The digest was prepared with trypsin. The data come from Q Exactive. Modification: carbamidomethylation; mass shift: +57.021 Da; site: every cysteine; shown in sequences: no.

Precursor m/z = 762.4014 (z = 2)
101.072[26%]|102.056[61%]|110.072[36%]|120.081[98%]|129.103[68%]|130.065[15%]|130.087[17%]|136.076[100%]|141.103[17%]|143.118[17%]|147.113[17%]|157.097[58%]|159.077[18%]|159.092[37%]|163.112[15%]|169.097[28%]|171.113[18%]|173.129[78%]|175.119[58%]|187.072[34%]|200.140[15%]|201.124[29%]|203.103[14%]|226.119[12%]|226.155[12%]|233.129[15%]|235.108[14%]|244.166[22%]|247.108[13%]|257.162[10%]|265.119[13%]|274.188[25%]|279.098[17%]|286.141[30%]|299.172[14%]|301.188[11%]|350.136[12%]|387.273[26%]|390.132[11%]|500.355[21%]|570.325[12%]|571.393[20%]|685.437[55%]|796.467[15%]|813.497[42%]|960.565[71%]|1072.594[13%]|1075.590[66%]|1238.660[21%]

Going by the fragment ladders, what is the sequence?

Precursor neutral mass is 1522.788 Da (m/z 762.4014, charge state 2+).

y series, reading in from the C-terminus, initial value water plus a proton (19.018):
y1 175.119: +156.101 = R
y2 274.188: +99.069 = V
y3 387.273: +113.085 = L/I
y4 500.355: +113.082 = L/I
y5 571.393: +71.038 = A
y6 685.437: +114.044 = N
y7 813.497: +128.060 = Q
y8 960.565: +147.068 = F
y9 1075.590: +115.025 = D
y10 1238.660: +163.070 = Y
From the final y ion to the whole peptide (MH+): 285.14 = maybe E + R, or V + W; order not shown

b series, read from the N-terminus, starting from a proton (1.007):
b? 157.097: +156.090 = maybe R, or G + V; order not shown
b? 286.141: +129.044 = E

Putting the steps together: {156.090}EYDFQNALLVR. This is not a full sequence. L = Leu or Ile.

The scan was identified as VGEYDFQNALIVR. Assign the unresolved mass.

- VG: calculated 156.090, observed 156.090
Calculated mass 1522.778 Da; observed 1522.788 Da.

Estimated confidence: very high, 99%
Assignments:
- imm Q, 101.072
- imm E, 102.056
- imm F, 120.081
- a2, 129.103
- imm Y, 136.076
- b2, 157.097
- internal GE-CO, 159.077
- y1, 175.119
- internal GE, 187.072
- y2-NH3, 257.162
- y2, 274.188
- internal YD, 279.098
- b3, 286.141
- internal NAL, 299.172
- internal GEY, 350.136
- y3, 387.273
- y4, 500.355
- y5, 571.393
- y6, 685.437
- y7-NH3, 796.467
- y7, 813.497
- y8, 960.565
- y9, 1075.590
- y10, 1238.660